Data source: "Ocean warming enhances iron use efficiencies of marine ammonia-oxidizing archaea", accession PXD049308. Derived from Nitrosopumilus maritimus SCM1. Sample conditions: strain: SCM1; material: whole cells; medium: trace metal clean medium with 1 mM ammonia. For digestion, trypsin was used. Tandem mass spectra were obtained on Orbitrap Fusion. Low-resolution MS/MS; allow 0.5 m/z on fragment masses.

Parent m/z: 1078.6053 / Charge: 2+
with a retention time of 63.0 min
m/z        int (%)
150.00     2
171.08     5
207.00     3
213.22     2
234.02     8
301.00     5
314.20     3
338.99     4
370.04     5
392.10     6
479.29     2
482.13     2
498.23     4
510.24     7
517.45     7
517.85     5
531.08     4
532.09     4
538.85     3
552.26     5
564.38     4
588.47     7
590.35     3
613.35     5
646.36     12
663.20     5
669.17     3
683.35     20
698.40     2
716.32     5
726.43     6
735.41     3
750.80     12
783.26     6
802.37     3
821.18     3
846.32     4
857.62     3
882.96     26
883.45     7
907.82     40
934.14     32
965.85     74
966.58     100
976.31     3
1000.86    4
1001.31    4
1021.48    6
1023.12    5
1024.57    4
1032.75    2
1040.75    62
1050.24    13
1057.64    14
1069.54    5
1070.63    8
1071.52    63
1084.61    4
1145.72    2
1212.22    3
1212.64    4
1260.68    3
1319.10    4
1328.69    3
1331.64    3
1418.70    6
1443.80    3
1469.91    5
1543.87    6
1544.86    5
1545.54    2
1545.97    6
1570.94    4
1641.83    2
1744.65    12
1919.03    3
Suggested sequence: IPAMTVGGTGDVLSGLVAGLLSK (high)
Modified residues: none; Error: +1.8 ppm; Matched intensity: 25%; Backbone bonds with an ion: 7 of 22; Protein match: ADP-dependent (S)-NAD(P)H-hydrate dehydratase (nnrD, A9A498); Protein positions: 215-237; Protein's organism: Nitrosopumilus maritimus; Observed mass: 2155.196 Da
Explained peaks: 1071.52 a12, 1040.75 y11-NH3, 1057.64 y11, 234.02 y2, 588.47 y6, 517.45 y5, 1543.87 y17, 613.35 b6, 1544.86 y17 M+1, 1212.64 b13, 857.62 y9